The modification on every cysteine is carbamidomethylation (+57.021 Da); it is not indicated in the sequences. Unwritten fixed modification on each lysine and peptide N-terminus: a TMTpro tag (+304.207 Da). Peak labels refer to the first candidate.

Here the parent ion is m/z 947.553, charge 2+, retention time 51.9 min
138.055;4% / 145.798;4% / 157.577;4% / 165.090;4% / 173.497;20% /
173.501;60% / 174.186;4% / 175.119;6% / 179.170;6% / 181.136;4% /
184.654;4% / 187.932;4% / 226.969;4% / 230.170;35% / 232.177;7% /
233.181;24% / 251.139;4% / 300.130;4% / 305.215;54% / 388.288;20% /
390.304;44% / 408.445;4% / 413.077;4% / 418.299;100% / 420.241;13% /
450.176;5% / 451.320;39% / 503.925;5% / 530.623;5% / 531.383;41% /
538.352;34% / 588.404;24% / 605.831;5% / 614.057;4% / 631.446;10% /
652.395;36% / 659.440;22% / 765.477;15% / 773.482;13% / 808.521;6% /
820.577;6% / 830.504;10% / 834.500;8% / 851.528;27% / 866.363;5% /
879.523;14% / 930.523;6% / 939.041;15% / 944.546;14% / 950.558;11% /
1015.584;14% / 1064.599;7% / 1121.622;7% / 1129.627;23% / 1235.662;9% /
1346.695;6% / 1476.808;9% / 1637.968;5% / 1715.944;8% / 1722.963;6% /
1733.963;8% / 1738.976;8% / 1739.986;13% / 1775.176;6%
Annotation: 418.30 [b1]; 305.22 [whole tag]; 390.30 [a1]; 531.38 [b2]; 451.32 [y1]; 652.40 [y3]; 538.35 [y2]; 588.40 [b3]; 1129.63 [b9]; 659.44 [b4]; 765.48 [y4]; 939.04 [precursor-NH3++]; 879.52 [y5]; 1015.58 [b8]; 944.55 [b7]; 773.48 [b5]; 950.56 [y6]; 631.45 [a4]; 830.50 [b6]; 1235.66 [y9]; 1476.81 [y12]; 1121.62 [y8]; 1064.60 [y7]; 1346.70 [y11-NH3]; 300.13 [internal NAN]
Candidate sequences:
1) LLGANGNANINSK 99%
PTMs: only the fixed ones; Formula: C69[13C]14H142N20[15N]4O25; Explained intensity: 61%; Order not shown by the fragments: none

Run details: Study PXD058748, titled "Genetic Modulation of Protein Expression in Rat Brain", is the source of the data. The sample was obtained from Rattus norvegicus. Sample conditions: material: whole brain. For digestion, trypsin was used. The mass spectrometer used was Orbitrap Fusion, with HCD as the fragmentation method.